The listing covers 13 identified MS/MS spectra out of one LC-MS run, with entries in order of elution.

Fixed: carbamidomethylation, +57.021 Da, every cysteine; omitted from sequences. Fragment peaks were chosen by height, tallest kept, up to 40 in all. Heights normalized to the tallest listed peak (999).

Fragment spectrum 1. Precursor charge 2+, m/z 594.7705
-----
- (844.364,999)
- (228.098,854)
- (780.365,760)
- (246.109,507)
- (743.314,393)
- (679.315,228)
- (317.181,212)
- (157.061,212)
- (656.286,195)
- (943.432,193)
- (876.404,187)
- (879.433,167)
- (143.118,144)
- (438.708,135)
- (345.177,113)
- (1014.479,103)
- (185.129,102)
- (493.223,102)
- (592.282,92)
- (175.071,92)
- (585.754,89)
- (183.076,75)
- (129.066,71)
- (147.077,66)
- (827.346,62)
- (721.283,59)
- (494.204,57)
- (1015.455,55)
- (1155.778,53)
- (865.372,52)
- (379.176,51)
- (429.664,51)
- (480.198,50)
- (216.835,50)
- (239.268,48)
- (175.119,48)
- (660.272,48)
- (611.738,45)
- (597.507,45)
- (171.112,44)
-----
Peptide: SSAVTSYNGM(+15.99)R
Est. probability: 99%
Peak labels:
143.118 → internal AV-CO
147.077 → a2
157.061 → b2-H2O
171.112 → internal AV
175.071 → b2
175.119 → y1
228.098 → b3-H2O
246.109 → b3
317.181 → a4
345.177 → b4
379.176 → y3
493.223 → y4
592.282 → y5-CH4SO
656.286 → y5
679.315 → y6-CH4SO
743.314 → y6
780.365 → y7-CH4SO
844.364 → y7
879.433 → y8-CH4SO
943.432 → y8

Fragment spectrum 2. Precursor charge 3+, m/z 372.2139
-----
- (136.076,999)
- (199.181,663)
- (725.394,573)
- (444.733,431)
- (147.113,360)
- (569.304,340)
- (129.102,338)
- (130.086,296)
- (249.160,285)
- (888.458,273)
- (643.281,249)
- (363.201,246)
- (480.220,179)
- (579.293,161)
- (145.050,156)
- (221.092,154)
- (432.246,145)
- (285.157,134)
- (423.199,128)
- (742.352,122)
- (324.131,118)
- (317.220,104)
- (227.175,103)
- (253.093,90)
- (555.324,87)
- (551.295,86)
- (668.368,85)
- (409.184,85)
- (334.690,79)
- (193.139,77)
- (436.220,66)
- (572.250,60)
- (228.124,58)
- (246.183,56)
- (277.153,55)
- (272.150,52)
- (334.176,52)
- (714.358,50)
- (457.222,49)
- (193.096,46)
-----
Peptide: IIYGVHDAVK
Est. probability: 99%
Peak labels:
129.102 → y1-H2O
130.086 → y1-NH3
136.076 → immonium Y
147.113 → y1
193.096 → internal YG-CO
199.181 → a2
221.092 → internal YG
227.175 → b2
246.183 → y2
249.160 → internal IY-CO
253.093 → internal HD
277.153 → internal IY
285.157 → y5^2
317.220 → y3
324.131 → internal HDA
334.176 → internal IYG
334.690 → y6^2
363.201 → y7^2
409.184 → internal GVHD
423.199 → internal VHDA
432.246 → y4
436.220 → y8-NH3^2
444.733 → y8^2
457.222 → internal YGVH
551.295 → y5-H2O
569.304 → y5
668.368 → y6
725.394 → y7
888.458 → y8

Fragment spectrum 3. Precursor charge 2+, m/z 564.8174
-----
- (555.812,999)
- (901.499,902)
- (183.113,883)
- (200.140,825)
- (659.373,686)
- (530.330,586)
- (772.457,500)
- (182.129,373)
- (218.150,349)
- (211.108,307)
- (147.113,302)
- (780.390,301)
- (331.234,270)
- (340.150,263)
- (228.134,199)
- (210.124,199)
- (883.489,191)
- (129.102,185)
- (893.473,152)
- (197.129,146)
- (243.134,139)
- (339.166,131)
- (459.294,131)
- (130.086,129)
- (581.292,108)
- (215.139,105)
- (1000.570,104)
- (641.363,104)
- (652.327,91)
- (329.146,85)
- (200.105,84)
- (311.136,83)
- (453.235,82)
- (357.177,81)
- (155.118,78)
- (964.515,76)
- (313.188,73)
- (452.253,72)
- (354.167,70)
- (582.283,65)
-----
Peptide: QVELEAQLAK
Est. probability: 99%
Peak labels:
129.102 → y1-H2O
130.086 → y1-NH3
147.113 → y1
200.105 → internal AQ
200.140 → a2
210.124 → b2-H2O
211.108 → b2-NH3
215.139 → internal EL-CO
218.150 → y2
228.134 → b2
243.134 → internal EL
311.136 → internal EAQ-H2O
313.188 → internal AQL
329.146 → internal EAQ
331.234 → y3
339.166 → b3-H2O
340.150 → b3-NH3
357.177 → b3
452.253 → b4-H2O
453.235 → b4-NH3
459.294 → y4
530.330 → y5
555.812 → precursor-H2O^2
581.292 → b5-H2O
582.283 → b5-NH3
641.363 → y6-H2O
652.327 → b6-H2O
659.373 → y6
772.457 → y7
780.390 → b7-H2O
883.489 → y8-H2O
893.473 → b8-H2O
901.499 → y8
964.515 → b9-H2O
1000.570 → y9

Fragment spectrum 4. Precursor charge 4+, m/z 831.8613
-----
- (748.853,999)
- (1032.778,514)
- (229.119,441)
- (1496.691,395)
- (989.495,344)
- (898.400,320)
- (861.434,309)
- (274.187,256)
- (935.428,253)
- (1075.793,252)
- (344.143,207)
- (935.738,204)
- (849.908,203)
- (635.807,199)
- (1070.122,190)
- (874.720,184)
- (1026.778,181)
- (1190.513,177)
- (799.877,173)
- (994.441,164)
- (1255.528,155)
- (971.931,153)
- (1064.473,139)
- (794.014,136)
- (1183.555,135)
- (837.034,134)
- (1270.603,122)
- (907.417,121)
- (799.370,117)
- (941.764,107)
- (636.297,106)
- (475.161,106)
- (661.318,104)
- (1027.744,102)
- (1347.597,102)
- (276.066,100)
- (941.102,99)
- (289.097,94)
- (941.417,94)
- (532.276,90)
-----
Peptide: VEDCQALEHDGQEDTTPESGHQSLEEEVR
Est. probability: 99%
Peak labels:
229.119 → b2
274.187 → y2
276.066 → internal DC
289.097 → internal CQ
344.143 → b3
475.161 → internal DCQA
532.276 → y4
635.807 → y11^2
661.318 → y5
748.853 → y13^2
794.014 → y21^3
799.370 → y14^2
799.877 → y14^2 isotope
837.034 → y22^3
849.908 → y15^2
861.434 → y7
874.720 → y23^3
898.400 → y24^3
907.417 → y16^2
941.102 → y25^3
971.931 → y17^2
989.495 → y8
994.441 → y26^3
1032.778 → y27^3
1064.473 → y19^2
1075.793 → y28^3
1183.555 → y10
1190.513 → y21^2
1270.603 → y11
1496.691 → y13

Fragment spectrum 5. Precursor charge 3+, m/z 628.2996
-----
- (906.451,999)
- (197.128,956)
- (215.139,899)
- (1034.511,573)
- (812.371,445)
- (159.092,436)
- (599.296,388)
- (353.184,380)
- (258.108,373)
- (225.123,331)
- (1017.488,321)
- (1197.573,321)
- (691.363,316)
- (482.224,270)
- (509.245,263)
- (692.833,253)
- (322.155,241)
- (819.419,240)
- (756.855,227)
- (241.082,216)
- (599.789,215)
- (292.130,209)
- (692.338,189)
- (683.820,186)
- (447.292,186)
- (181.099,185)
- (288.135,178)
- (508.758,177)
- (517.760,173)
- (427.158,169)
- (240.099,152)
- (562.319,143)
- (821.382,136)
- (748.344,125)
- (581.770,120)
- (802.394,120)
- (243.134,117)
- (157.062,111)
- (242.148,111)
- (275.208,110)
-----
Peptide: ELQEWYQSQEDATKK
Est. probability: 99%
Peak labels:
159.092 → immonium W
215.139 → a2
225.123 → b2-H2O
240.099 → internal QE-H2O
242.148 → internal LQ
243.134 → b2
258.108 → internal QE
275.208 → y2
292.130 → internal YQ
353.184 → b3-H2O
447.292 → y4
482.224 → b4-H2O
508.758 → y9-H2O^2
509.245 → y9-NH3^2
517.760 → y9^2
562.319 → y5
599.296 → y10^2
683.820 → y11-NH3^2
691.363 → y6
748.344 → y12-NH3^2
756.855 → y12^2
802.394 → y7-NH3
812.371 → y13-NH3^2
819.419 → y7
906.451 → y8
1017.488 → y9-NH3
1034.511 → y9
1197.573 → y10

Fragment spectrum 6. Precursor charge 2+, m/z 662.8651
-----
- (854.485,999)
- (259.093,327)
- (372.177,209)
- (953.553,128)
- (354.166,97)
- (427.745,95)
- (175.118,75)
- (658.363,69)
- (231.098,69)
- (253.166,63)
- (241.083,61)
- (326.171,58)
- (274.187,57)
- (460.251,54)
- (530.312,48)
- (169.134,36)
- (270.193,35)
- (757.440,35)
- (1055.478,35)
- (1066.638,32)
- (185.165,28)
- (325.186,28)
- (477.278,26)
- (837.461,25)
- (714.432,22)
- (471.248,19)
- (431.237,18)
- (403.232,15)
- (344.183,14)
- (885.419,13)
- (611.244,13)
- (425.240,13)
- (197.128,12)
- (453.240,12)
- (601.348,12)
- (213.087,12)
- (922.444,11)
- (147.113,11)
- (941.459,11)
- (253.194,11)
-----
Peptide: EEIVPVQVQQR
Est. probability: 99%
Peak labels:
169.134 → internal VP-CO
175.118 → y1
197.128 → internal VP
231.098 → a2
241.083 → b2-H2O
259.093 → b2
325.186 → internal PVQ
344.183 → a3
354.166 → b3-H2O
372.177 → b3
427.745 → y7^2
431.237 → y3
471.248 → b4
477.278 → y8^2
658.363 → y5
837.461 → y7-NH3
854.485 → y7
953.553 → y8
1066.638 → y9

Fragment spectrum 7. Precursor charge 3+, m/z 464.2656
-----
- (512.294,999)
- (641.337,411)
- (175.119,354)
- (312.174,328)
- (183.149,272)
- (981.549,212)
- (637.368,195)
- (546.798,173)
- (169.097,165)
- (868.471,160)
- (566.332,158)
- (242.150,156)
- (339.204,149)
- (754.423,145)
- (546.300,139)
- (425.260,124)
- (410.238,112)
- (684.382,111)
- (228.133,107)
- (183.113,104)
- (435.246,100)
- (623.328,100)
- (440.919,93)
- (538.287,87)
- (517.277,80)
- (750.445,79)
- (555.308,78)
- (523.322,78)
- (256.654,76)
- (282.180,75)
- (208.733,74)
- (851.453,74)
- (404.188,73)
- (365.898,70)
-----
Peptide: APIQLNLESIHR
Est. probability: 99%
Peak labels:
169.097 → b2
175.119 → y1
228.133 → internal LN
242.150 → internal IQ
256.654 → y4^2
282.180 → b3
312.174 → y2
339.204 → internal PIQ
410.238 → b4
425.260 → y3
512.294 → y4
523.322 → b5
546.300 → y9-H2O^2
546.798 → y9-NH3^2
555.308 → y9^2
566.332 → internal PIQLN
623.328 → y5-H2O
637.368 → b6
641.337 → y5
750.445 → b7
754.423 → y6
851.453 → y7-NH3
868.471 → y7
981.549 → y8

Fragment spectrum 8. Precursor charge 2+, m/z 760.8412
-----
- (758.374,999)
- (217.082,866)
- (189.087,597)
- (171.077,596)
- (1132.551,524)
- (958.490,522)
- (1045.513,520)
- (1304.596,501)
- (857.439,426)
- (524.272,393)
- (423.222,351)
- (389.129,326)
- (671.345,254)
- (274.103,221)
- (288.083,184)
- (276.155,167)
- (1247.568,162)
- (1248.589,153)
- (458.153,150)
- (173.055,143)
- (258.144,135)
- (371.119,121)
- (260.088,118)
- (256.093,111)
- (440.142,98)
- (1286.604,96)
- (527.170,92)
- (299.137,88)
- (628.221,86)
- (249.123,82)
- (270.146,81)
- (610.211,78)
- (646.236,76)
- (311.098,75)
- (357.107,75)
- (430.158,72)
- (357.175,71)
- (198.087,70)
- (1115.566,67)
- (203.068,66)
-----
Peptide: TDGDSSTVSFTFEK
Est. probability: 99%
Peak labels:
173.055 → internal DG
189.087 → a2
217.082 → b2
249.123 → internal FT
256.093 → b3-H2O
258.144 → y2-H2O
260.088 → internal GDS
274.103 → b3
276.155 → y2
288.083 → internal DGD
371.119 → b4-H2O
389.129 → b4
423.222 → y3
458.153 → b5-H2O
524.272 → y4
646.236 → b7-H2O
671.345 → y5
758.374 → y6
857.439 → y7
958.490 → y8
1045.513 → y9
1132.551 → y10
1247.568 → y11
1286.604 → y12-H2O
1304.596 → y12

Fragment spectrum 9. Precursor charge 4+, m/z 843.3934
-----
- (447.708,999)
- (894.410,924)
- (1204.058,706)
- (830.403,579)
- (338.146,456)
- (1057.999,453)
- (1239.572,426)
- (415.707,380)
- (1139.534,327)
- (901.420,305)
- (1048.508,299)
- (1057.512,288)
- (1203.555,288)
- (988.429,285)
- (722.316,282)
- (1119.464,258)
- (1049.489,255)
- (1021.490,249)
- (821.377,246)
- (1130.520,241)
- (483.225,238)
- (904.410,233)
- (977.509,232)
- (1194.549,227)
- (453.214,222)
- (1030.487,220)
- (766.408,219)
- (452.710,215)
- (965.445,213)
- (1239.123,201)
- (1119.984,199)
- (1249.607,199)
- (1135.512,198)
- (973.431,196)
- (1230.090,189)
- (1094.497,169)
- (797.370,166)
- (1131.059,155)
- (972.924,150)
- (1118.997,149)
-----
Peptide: EAHPGTEVTVLDLYTRDESYEAPM(+15.99)M(+15.99)EQVK
Est. probability: 90%
Peak labels:
338.146 → b3
415.707 → y7-CH4SO^2
447.708 → y7^2
452.710 → b9-H2O^2
453.214 → b9-H2O^2 isotope
483.225 → y8^2
722.316 → b7
821.377 → b8
894.410 → y7
904.410 → b9-H2O
965.445 → y8
1021.490 → b10
1030.487 → y9-CH4SO
1048.508 → b19-H2O^2
1057.512 → b19^2
1094.497 → y9
1118.997 → y18^2
1130.520 → b20-NH3^2
1194.549 → b21-H2O^2
1203.555 → b21^2
1204.058 → b21^2 isotope
1230.090 → b22-H2O^2
1249.607 → b12

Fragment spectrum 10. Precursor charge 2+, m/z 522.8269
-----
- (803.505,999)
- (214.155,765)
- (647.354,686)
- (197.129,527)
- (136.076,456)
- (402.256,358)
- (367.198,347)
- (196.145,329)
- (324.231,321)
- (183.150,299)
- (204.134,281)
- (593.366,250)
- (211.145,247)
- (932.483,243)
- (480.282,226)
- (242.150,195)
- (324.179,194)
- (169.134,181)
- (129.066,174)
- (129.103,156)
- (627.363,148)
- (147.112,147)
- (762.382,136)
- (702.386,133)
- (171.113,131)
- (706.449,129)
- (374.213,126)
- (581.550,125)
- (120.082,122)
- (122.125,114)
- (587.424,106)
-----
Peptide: QLPLIIYGK
Est. probability: 99%
Peak labels:
129.103 → y1-H2O
136.076 → immonium Y
147.112 → y1
183.150 → internal LP-CO
204.134 → y2
211.145 → internal LP
214.155 → a2
242.150 → b2
324.231 → internal LPL
367.198 → y3
402.256 → y7^2
480.282 → y4
593.366 → y5
706.449 → y6
803.505 → y7

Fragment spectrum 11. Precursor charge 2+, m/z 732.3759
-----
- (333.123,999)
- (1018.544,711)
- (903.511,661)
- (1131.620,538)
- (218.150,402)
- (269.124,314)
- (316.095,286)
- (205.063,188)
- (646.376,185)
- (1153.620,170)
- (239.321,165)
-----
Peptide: M(+15.99)GQLDGLSSLDIAK
Est. probability: 90%
Peak labels:
205.063 → b2
218.150 → y2
269.124 → b3-CH4SO
316.095 → b3-NH3
333.123 → b3
646.376 → y6
903.511 → y9
1018.544 → y10
1131.620 → y11

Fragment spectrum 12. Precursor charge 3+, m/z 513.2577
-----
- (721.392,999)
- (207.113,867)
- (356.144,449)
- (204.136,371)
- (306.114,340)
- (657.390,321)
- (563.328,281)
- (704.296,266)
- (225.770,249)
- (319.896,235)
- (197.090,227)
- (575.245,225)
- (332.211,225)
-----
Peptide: SFNPEEISAM(+15.99)VLGK
Est. probability: 90%
Peak labels:
204.136 → y2
207.113 → a2
306.114 → internal SAM(+15.99)
563.328 → y5
575.245 → b5
704.296 → b6
721.392 → y7

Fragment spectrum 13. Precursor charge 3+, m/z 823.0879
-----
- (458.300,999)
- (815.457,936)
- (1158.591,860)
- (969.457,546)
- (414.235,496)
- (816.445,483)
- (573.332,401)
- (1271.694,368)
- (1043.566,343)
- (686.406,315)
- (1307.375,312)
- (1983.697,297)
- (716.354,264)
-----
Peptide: DGKLPVEDDLNLDDIELDPLTK
Est. probability: 90%
Peak labels:
414.235 → b4
458.300 → y4
573.332 → y5
686.406 → y6
815.457 → y7
969.457 → b9
1043.566 → y9
1158.591 → y10
1271.694 → y11

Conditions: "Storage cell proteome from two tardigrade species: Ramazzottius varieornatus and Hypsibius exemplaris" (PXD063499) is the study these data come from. The study covers Ramazzottius varieornatus and Hypsibius exemplaris. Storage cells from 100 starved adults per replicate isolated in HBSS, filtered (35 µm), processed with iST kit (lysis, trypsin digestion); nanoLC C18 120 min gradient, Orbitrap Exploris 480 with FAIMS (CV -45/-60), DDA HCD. The protein sample was treated with trypsin for digestion. MS/MS on Orbitrap Exploris 480, fragmentation by HCD.